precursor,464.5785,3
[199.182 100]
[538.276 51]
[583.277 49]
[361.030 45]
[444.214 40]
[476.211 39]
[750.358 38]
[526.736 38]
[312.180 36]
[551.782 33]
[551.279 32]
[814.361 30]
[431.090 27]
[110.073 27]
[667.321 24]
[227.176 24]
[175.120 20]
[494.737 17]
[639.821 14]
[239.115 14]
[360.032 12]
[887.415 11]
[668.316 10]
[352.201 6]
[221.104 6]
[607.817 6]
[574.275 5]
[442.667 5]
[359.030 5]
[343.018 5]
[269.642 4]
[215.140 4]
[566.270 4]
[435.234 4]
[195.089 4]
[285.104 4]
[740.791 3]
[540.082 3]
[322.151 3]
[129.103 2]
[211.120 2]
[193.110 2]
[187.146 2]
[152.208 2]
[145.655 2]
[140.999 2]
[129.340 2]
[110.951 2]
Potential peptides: {"LILTHM[Oxidation]EPEHR": "99%"}
Error: +7.9 ppm
Matched intensity: 82%
Precursor neutral mass: 1390.714 Da
Ion assignments: imm H at 110.07, y1 at 175.12, int LT-CO at 187.15, a2 at 199.18, int TH-CO at 211.12, int LT at 215.14, int TH-H2O at 221.10, b2 at 227.18, int TH at 239.12, y4++ at 269.64, int HM[Oxidation] at 285.10, y2 at 312.18, int LTH at 352.20, y7-CH4SO++ at 444.21, y7++ at 476.21, y8-CH4SO++ at 494.74, y8++ at 526.74, y4 at 538.28, y9-CH4SO++ at 551.28, y9-CH4SO++ isotope at 551.78, y9-H2O++ at 574.28, y9++ at 583.28, y10++ at 639.82, y5 at 667.32, y6-CH4SO at 750.36, y6 at 814.36, y7-CH4SO at 887.42

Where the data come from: organism=Homo sapiens. Peptides were produced with trypsin as the protease. MS/MS fragmentation: HCD.